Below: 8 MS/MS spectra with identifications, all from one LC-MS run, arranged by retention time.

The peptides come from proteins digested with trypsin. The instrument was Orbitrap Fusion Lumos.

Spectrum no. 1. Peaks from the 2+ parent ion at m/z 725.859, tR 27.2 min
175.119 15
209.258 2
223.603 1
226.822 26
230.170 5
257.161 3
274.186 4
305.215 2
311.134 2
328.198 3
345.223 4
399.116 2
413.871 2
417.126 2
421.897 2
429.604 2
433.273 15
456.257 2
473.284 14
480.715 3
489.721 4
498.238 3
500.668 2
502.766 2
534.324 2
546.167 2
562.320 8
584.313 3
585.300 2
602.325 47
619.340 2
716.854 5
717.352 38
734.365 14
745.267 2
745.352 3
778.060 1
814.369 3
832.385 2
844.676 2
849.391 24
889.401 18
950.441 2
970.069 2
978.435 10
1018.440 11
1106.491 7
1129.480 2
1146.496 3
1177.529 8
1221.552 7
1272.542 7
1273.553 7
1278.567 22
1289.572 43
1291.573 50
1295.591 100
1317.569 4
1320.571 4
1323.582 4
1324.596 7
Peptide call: [TMTpro]-QEGDDEQAVR (very strong, 99%)
Assigned peaks: y1 = 175.119 | y2 = 274.186 | y3 = 345.223 | y4 = 473.284 | y5 = 602.325 | y6 = 717.352 | y7 = 832.385 | y8 = 889.401 | y9 = 1018.440 | b1 = 433.273 | b2 = 562.320 | b3 = 619.340 | b4 = 734.365 | b5 = 849.391 | b6 = 978.435 | b7 = 1106.491 | b8 = 1177.529 | y2-17 = 257.161 | y3-17 = 328.198 | y4-17 = 456.257 | y5-18 = 584.313 | y5-17 = 585.300 | y7-18 = 814.369 | a2 = 534.324 | a6 = 950.441 | prec-18^2 = 716.854 | int EGDD = 417.126 | whole tag = 305.215

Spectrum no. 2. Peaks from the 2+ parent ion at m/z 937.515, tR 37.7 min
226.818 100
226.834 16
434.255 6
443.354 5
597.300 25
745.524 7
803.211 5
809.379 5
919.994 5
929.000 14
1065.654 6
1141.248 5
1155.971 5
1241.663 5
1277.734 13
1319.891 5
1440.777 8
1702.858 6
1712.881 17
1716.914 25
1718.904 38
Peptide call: [TMTpro]-EAQK[TMTpro]PDTASYR (strong, 90%)
Assigned peaks: y5 = 597.300 | y7 = 809.379 | y10 = 1440.777 | b1 = 434.255 | b4 = 1065.654 | b6 = 1277.734 | prec-17^2 = 929.000

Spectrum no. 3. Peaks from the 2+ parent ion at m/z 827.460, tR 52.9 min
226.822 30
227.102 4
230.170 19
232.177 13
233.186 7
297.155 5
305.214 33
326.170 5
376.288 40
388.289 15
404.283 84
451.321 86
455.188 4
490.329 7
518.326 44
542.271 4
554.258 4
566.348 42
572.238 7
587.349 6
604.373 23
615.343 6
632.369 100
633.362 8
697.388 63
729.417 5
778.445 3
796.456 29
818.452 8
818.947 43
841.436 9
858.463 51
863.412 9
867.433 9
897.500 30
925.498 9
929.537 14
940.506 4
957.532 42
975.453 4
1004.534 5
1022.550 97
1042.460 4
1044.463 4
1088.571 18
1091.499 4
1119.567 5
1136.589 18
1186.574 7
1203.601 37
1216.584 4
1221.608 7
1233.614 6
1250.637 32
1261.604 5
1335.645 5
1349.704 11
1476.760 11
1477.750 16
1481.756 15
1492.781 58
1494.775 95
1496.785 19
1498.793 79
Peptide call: [TMTpro]-VNNPEVMDK[TMTpro] (very strong, 99%)
Assigned peaks: y1 = 451.321 | y2 = 566.348 | y3 = 697.388 | y4 = 796.456 | y5 = 925.498 | y6 = 1022.550 | y7 = 1136.589 | y8 = 1250.637 | b1 = 404.283 | b2 = 518.326 | b3 = 632.369 | b4 = 729.417 | b5 = 858.463 | b6 = 957.532 | b7 = 1088.571 | b8 = 1203.601 | y4-18 = 778.445 | y6-18 = 1004.534 | y7-17 = 1119.567 | y8-17 = 1233.614 | b3-17 = 615.343 | b5-17 = 841.436 | b6-17 = 940.506 | b8-17 = 1186.574 | a1 = 376.288 | a2 = 490.329 | a3 = 604.373 | a6 = 929.537 | prec-18^2 = 818.452 | prec-17^2 = 818.947 | int PE = 227.102 | int PEV = 326.170 | int NNPE = 455.188 | int PEVMD = 572.238 | whole tag = 305.214

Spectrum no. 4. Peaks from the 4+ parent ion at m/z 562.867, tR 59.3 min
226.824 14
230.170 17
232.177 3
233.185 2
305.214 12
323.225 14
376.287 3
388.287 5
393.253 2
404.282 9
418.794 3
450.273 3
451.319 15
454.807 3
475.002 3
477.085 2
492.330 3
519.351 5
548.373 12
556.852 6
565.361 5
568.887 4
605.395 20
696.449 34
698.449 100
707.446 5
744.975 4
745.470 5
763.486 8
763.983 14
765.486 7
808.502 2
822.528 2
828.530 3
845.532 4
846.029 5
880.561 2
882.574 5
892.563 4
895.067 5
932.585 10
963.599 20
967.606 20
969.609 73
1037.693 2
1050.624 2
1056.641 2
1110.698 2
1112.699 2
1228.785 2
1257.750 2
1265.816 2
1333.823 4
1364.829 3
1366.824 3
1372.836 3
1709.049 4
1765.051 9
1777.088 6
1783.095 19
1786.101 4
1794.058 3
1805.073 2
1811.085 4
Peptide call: [TMTpro]-VK[TMTpro]FEVK[TMTpro]GPK[TMTpro] (very strong, 99%)
Assigned peaks: y1 = 451.319 | y2 = 548.373 | y3 = 605.395 | y4 = 1037.693 | y4^2 = 519.351 | y5^2 = 568.887 | y6 = 1265.816 | b1 = 404.282 | b2^2 = 418.794 | b3^2 = 492.330 | b4 = 1112.699 | b4^2 = 556.852 | b6^2 = 822.528 | a1 = 376.287 | whole tag = 305.214

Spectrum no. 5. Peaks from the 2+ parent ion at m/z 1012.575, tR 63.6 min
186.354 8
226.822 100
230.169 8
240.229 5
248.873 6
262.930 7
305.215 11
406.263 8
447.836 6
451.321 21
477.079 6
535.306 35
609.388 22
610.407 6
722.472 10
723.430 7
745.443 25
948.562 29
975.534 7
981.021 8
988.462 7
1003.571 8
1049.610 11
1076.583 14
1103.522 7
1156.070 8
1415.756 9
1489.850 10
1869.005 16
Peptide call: [TMTpro]-TEPLTETPELSAK[TMTpro] (very strong, 99%)
Assigned peaks: y1 = 451.321 | y3 = 609.388 | y4 = 722.472 | y6 = 948.562 | y7 = 1049.610 | y11 = 1489.850 | b1 = 406.263 | b2 = 535.306 | b4 = 745.443 | b6 = 975.534 | b7 = 1076.583 | b10 = 1415.756 | prec-18^2 = 1003.571 | whole tag = 305.215

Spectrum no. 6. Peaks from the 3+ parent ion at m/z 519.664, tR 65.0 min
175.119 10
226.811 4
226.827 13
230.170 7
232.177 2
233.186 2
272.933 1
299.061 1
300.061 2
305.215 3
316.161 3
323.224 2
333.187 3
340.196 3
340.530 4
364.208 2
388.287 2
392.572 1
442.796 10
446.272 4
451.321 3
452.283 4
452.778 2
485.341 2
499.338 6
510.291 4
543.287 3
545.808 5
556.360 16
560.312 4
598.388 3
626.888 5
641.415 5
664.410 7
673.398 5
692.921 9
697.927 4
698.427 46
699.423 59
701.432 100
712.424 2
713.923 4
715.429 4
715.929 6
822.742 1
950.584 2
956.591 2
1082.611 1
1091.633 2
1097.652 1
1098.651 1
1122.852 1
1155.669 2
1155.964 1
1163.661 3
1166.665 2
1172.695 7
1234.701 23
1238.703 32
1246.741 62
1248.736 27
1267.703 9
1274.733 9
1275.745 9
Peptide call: [TMTpro]-FK[TMTpro]LNLGTR (strong, 90%)
Assigned peaks: y1 = 175.119 | y3 = 333.187 | y4 = 446.272 | y5 = 560.312 | y6 = 673.398 | b1 = 452.283 | b2^2 = 442.796 | b3^2 = 499.338 | b4^2 = 556.360 | b6^2 = 641.415 | y3-17 = 316.161 | y5-17 = 543.287 | whole tag = 305.215

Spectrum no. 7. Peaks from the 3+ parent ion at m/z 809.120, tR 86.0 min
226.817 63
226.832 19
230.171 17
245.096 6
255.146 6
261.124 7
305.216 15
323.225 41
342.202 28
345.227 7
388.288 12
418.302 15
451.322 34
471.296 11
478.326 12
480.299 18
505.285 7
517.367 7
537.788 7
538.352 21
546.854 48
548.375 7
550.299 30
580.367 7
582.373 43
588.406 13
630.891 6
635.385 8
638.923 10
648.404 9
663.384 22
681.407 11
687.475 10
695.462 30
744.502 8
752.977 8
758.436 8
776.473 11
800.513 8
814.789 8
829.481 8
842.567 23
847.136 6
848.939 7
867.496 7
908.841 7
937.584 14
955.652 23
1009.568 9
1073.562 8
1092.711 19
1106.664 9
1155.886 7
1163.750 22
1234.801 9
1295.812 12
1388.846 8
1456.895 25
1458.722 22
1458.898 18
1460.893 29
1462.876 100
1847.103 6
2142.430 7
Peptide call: [TMTpro]-LVAVGNTFVFPM[Oxidation]AGYSK[TMTpro] (very strong, 99%)
Assigned peaks: y1 = 451.322 | y2 = 538.352 | y4 = 758.436 | y5 = 829.481 | y7 = 1073.562 | b1 = 418.302 | b2 = 517.367 | b3 = 588.406 | b4 = 687.475 | b5 = 744.502 | b8 = 1106.664 | y3-18^2 = 342.202 | y7-64 = 1009.568 | whole tag = 305.216

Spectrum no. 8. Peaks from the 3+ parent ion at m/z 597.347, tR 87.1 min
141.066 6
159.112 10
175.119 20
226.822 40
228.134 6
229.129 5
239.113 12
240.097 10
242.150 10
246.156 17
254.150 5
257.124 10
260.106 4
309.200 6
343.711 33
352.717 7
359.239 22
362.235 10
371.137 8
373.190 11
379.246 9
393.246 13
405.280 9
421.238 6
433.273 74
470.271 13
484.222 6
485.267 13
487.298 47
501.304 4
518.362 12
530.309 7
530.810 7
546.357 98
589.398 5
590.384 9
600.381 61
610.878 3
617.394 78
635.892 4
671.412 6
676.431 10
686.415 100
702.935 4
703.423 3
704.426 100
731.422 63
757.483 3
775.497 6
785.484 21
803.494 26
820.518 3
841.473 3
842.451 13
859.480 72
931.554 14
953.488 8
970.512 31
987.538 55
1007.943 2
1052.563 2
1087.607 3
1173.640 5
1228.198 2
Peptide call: [TMTpro]-GALASVQQMIQLAR (very strong, 99%)
Assigned peaks: y1 = 175.119 | y2 = 246.156 | y3 = 359.239 | y4 = 487.298 | y5 = 600.381 | y6 = 731.422 | y7 = 859.480 | y8 = 987.538 | y10 = 1173.640 | b1 = 362.235 | b2 = 433.273 | b3 = 546.357 | b4 = 617.394 | b5 = 704.426 | b6 = 803.494 | b7 = 931.554 | y2-17 = 229.129 | y4-17 = 470.271 | y7-17 = 842.451 | y8-17 = 970.512 | b5-18 = 686.415 | b6-18 = 785.484 | a2 = 405.280 | a3 = 518.362 | a4 = 589.398 | a5 = 676.431 | a6 = 775.497 | int VQ = 228.134 | int IQ = 242.150 | int QQ = 257.124 | int QM = 260.106 | int QMI = 373.190